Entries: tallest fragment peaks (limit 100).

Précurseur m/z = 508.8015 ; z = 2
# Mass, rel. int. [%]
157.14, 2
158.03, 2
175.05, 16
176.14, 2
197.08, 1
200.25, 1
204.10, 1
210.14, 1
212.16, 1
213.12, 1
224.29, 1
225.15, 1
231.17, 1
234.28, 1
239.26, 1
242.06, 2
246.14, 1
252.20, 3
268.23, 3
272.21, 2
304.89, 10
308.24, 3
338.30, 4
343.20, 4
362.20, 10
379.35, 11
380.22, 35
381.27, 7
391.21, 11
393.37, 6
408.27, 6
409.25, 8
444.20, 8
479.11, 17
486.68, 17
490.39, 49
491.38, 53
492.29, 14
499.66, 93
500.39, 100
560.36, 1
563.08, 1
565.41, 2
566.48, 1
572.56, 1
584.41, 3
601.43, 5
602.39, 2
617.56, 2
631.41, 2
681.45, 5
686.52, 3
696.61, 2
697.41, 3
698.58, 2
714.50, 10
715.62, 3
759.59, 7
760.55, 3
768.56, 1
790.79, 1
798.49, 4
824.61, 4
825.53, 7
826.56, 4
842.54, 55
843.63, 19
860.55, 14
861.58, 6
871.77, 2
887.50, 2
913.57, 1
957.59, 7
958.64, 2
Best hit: RTASGQLKR - 0.90
Mods: none
Molecular formula: C41H77N17O13
Theoretical neutral mass: 1015.5887 Da
Error: -0.2 ppm
Matched intensity: 41%
Cleavages seen: 4 of 8
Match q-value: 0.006
Protein: Large ribosomal subunit protein bL35 (rpmI, A6QHL3)
Precursor neutral mass: 1015.588 Da
Identified fragments:
y1 175.05
y7 759.59
y7++ 380.22
y8 860.55
b7 714.50
b8 842.54
y1-H2O 157.14
b7-NH3 697.41
b8-H2O 824.61
b8-NH3 825.53
a7 686.52
p-H2O++ 499.66
b7 isotope 715.62
y7 isotope 760.55
b8-NH3 isotope 826.56
b8 isotope 843.63
y8 isotope 861.58

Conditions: Sample: Staphylococcus aureus subsp. aureus str. Newman. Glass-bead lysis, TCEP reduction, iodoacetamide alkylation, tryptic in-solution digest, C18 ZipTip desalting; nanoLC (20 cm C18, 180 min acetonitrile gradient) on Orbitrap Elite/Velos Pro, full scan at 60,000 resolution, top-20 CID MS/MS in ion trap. Sample conditions: strain: Newman; material: cells; medium: chemically defined medium without methionine; treatment: methionine addition after methionine deprivation; dose: 10 mM methionine. Proteins were digested with trypsin. MS2 resolution: low (0.5 m/z tolerance).